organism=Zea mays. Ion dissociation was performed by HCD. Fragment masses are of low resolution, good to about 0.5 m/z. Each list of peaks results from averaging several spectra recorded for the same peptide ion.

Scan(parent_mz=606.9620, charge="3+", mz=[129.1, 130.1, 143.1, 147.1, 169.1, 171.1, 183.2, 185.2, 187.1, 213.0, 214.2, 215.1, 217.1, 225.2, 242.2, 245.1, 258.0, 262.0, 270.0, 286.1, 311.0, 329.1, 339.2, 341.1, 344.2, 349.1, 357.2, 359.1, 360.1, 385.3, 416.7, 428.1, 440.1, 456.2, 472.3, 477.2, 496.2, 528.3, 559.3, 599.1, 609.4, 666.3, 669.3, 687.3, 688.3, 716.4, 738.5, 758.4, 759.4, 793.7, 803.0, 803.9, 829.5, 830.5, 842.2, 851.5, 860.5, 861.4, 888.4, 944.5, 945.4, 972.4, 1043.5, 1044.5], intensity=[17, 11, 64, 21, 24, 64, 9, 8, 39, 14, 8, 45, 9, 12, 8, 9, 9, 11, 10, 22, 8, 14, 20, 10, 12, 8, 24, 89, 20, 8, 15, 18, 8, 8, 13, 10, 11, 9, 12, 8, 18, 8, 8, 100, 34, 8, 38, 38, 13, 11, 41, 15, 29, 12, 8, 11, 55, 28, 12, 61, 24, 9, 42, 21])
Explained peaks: y3+ (359.1) | y17++ (860.5) | b2+ (215.1) | y16++ (803.0) | a2+ (187.1) | y15++ (738.5) | y1+ (147.1) | y3+ iso1 (360.1) | y12++ (609.4) | y1-H2O+ (129.1) | y4+ (472.3) | y8+ (888.4) | y5+ (559.3) | b3+ (344.2) | y2+ (262.0) | y3-H2O+ (341.1) | y13++ (666.3)
Possible sequences:
  VDEGSNGSGKDTLSLPDK	99%
Modified residues: none
Bonds covered: 11 of 17
Residues whose order the peaks leave open: G4-S5, G7-K10, D11-L13